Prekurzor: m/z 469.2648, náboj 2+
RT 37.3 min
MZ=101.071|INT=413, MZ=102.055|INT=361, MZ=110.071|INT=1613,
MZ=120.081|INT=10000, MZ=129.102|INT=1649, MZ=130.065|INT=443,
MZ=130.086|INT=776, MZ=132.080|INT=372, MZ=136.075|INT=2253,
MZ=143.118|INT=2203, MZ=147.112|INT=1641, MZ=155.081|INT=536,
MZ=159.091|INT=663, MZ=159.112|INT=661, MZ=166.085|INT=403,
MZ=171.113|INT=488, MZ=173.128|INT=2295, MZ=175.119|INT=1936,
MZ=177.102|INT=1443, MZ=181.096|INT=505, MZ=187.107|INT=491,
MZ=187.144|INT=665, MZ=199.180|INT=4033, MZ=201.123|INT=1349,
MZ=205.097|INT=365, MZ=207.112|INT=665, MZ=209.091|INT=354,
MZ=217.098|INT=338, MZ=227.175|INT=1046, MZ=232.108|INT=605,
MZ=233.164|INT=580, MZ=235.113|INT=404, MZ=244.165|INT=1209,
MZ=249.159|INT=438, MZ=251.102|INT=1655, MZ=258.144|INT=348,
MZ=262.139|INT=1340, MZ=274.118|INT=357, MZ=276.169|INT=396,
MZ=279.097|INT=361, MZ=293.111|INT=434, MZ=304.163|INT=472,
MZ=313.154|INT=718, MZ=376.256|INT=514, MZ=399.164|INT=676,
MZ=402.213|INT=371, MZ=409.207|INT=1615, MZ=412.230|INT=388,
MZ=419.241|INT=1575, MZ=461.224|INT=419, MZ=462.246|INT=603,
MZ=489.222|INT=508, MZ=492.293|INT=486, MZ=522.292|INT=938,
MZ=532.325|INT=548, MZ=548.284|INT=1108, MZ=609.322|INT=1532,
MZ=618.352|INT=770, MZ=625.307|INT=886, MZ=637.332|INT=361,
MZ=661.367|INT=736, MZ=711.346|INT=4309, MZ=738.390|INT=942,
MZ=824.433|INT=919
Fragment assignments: y_1 +R (175.119); y_3 +ML (419.241); y_4 +E (548.284); y_5 +Y (711.346); y_6 +L (824.433); b_2 +LL (227.175); y_3-NH3 (402.213); a_2 (199.180); immonium E (102.055); immonium Y (136.075)
Leading candidate: LLYEMLR
Certainty: 0.98
Modifications: none; Molecular formula: C43H72N10O11S; Precursor mass error: +5.1 ppm; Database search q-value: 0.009; Precursor neutral mass: 936.515 Da; Stretches of unproven order: M5-L6

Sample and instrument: Source species: Arabidopsis thaliana. Conditions of this sample: material: anthers; time: flower stage 12-15; genotype: wild type; extract: anti-FLAG immunoprecipitation. Peptides were generated by digestion with trypsin. Setup: LTQ, HCD.